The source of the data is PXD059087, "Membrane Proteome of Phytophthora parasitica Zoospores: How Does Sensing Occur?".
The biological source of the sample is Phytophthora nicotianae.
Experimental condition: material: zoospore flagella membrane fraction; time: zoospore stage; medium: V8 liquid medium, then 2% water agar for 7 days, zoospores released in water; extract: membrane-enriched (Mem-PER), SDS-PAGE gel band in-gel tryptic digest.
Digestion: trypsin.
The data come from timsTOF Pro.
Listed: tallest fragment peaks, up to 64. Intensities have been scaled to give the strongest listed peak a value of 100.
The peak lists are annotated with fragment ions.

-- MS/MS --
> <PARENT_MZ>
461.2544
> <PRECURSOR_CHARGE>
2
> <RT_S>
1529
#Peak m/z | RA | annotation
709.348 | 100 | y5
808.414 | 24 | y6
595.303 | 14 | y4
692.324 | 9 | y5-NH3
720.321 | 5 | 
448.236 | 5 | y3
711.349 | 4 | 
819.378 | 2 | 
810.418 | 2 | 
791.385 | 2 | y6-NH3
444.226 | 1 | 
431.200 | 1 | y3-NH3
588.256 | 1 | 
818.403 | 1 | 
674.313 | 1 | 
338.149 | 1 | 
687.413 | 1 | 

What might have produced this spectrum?
1. LVNFC(+57.02)LR - 99%

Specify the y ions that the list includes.
y3, y4, y5 and y6.

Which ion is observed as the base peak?
The annotation at m/z 709.348 is y5, which stands for the last 5 residues (NFCLR), charge 1+.

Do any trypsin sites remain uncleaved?
None.

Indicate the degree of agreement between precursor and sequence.
Calculated m/z 461.2524 implies an error of +4.4 ppm.